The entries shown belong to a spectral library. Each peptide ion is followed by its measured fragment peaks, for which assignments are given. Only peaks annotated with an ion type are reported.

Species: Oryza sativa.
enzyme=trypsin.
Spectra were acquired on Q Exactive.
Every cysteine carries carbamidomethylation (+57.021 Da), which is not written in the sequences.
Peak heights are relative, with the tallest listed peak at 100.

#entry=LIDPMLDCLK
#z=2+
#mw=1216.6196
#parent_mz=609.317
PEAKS
104.053 (9) "immonium M" | 129.103 (5) "y1-H2O" | 147.112 (4) "y1" | 185.092 (8) "DP-CO internal" | 199.180 (100) "a2" |
201.105 (12) "PM-CO internal" | 213.087 (4) "DP internal" | 227.176 (18) "b2" | 229.100 (4) "PM internal" | 246.127 (4) "CL-CO internal" |
274.120 (3) "CL internal" | 342.201 (10) "b3" | 344.127 (5) "DPM internal" | 389.147 (3) "LDC internal" | 420.226 (15) "y3" |
438.718 (22) "y7²⁺" | 457.211 (13) "IDPM internal" | 535.255 (20) "y4" | 648.339 (24) "y5" | 779.380 (16) "y6" |
876.432 (57) "y7" | 991.451 (30) "y8"
$$$$
Conf.: 99%

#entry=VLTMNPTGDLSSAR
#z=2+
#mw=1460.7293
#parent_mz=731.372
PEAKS
185.165 (43) "a2" | 201.124 (12) "LS internal" | 205.100 (8) "TM-CO internal" | 213.160 (42) "b2" | 233.095 (14) "TM internal" |
296.197 (10) "b3-H2O" | 314.207 (15) "b3" | 420.221 (9) "y4" | 452.234 (8) "y9²⁺" | 533.306 (13) "y5" |
705.344 (12) "y7" | 903.454 (100) "y9" | 1017.488 (35) "y10" | 1249.570 (9) "y12"
$$$$
Conf.: 99%